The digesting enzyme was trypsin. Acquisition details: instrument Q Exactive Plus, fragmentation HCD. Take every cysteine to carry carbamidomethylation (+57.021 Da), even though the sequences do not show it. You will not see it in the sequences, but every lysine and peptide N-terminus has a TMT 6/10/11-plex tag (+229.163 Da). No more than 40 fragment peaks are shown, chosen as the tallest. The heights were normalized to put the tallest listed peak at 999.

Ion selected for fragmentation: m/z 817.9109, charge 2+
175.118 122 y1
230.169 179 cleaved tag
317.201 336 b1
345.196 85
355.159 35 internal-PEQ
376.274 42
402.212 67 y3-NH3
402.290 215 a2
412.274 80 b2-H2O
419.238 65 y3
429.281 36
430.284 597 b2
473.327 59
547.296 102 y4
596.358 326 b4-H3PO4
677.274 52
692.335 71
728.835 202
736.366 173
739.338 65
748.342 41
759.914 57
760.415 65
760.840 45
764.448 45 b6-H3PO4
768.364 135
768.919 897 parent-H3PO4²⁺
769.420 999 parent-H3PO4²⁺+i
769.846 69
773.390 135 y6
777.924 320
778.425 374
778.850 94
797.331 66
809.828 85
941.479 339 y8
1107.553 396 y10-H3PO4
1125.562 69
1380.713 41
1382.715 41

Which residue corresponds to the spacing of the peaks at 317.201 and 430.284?
Taking the difference yields 113.083, in agreement with leucine or isoleucine (L/I), residue mass 113.084.

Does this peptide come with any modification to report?
Yes, namely phosphorylation on S4.

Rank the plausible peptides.
SIPS[+79.9663]PAPEQPFR, probability 99%

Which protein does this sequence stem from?
Synergin gamma isoform X1 (synrg, A0AC58HC52), residues 1167 to 1178.

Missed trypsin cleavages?
Count: 0.

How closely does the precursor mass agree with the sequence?
Referenced to the computed m/z of 817.9107, the error is +0.3 ppm.

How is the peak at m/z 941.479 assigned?
m/z 941.479 is identified as y8, representing the last 8 residues (PAPEQPFR), charge 1+.